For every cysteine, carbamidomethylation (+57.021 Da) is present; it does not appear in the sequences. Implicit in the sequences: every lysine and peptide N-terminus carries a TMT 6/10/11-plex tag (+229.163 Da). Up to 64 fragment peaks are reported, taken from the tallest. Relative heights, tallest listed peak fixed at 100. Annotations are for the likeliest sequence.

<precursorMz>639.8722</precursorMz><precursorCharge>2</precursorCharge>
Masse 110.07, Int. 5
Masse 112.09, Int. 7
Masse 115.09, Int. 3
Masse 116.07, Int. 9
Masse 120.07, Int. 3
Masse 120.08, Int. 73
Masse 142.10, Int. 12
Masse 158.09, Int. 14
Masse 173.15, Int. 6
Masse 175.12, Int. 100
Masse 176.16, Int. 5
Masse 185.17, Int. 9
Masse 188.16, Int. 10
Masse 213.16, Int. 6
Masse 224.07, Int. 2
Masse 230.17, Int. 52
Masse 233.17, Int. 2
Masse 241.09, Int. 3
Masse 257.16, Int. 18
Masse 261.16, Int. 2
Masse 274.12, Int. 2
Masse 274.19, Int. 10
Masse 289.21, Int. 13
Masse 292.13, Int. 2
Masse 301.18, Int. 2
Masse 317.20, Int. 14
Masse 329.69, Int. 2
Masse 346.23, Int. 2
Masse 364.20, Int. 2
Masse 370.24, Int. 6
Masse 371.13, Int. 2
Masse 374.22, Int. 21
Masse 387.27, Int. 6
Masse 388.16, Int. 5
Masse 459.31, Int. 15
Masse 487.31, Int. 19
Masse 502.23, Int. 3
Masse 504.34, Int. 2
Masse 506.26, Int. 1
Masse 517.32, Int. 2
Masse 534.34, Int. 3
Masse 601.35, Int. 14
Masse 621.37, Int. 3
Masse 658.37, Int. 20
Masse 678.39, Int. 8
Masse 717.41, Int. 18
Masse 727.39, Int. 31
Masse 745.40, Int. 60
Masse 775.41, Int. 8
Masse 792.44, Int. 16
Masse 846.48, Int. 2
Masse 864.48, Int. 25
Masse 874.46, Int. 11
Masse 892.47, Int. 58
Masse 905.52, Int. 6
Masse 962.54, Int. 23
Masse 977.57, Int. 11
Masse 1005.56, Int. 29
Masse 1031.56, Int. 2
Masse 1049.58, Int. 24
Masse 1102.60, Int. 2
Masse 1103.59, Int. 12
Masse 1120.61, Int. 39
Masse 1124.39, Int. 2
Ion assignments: 175.12 y1 +R, 274.19 y2 +V, 387.27 y3 +L, 534.34 y4 +F, 621.37 y5 +S, 678.39 y6 +G, 792.44 y7 +N, 905.52 y8 +I, 962.54 y9 +G, 317.20 b1 +S, 374.22 b2 +G, 487.31 b3 +I, 601.35 b4 +N, 658.37 b5 +G, 745.40 b6 +S, 892.47 b7 +F, 1005.56 b8 +L, 158.09 y1-NH3, 257.16 y2-NH3, 370.24 y3-NH3, 517.32 y4-NH3, 775.41 y7-NH3, 727.39 b6-H2O, 874.46 b7-H2O, 289.21 a1, 346.23 a2, 459.31 a3, 717.41 a6, 864.48 a7, 185.17 LV-CO internal, 213.16 LV internal, 233.17 FL-CO internal, 261.16 FL internal, 292.13 GSF internal, 112.09 imm. R-NH3, 120.08 imm. F, 230.17 whole tag
Sequence: SGINGSFLVR
Estimated confidence: almost certain
PTMs: only the fixed ones
Molecular formula: C54[13C]4H96N15[15N]O16
Monoisotopic mass: 1277.7295 Da
Precursor error: +0.3 ppm
Matched intensity: 81%
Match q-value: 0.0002
Residues the ladder does not order: none

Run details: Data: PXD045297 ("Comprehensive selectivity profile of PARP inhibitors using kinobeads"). The sample was prepared from Homo sapiens. Sample conditions: material: lysate mix of HEK293, K-562, HepG2 cells and placenta; method: kinobeads pull-down, TMT labelled. The proteins were cleaved with trypsin.